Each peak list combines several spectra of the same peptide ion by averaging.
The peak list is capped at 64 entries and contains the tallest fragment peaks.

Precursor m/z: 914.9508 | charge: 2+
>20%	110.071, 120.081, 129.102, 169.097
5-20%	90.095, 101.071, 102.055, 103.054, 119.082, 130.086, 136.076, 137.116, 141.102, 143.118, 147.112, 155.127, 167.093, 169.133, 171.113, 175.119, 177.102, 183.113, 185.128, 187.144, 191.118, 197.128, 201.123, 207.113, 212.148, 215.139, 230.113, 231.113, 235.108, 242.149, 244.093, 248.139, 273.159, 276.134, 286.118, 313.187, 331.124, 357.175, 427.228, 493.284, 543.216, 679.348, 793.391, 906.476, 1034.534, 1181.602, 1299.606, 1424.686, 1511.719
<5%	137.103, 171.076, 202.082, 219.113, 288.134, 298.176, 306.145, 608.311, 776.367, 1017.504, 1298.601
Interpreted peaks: 120.081 immonium F, 171.113 b2, 137.116 y1-18, 906.476 y8, 493.284 y4, 793.391 y7, 143.118 a2, 1181.602 y10, 427.228 internal QLNA, 101.071 immonium Q, 1034.534 y9, 679.348 y6, 1424.686 y13, 244.093 internal GGE, 1511.719 y14, 212.148 y2, 331.124 internal SGGE, 102.055 immonium E, 155.127 y1, 288.134 internal AFS-18, 202.082 internal SGG, 608.311 y5, 306.145 internal AFS, 1017.504 y9-17, 776.367 y7-17
Putative peptide: VAFSGGEFQLNADR[Label:13C(6)15N(4)]DGK[Label:13C(6)15N(2)]
How sure: 99%
Alternatives: none
PTMs: a heavy SILAC label on R14 and a heavy SILAC label on K17
Share of listed intensity explained: 51%
Backbone bonds with an ion: 12 of 16
Residues the ladder does not order: V1-A2, G5-E7, R14-D15

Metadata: The sample derives from Escherichia coli. Fragmentation = HCD.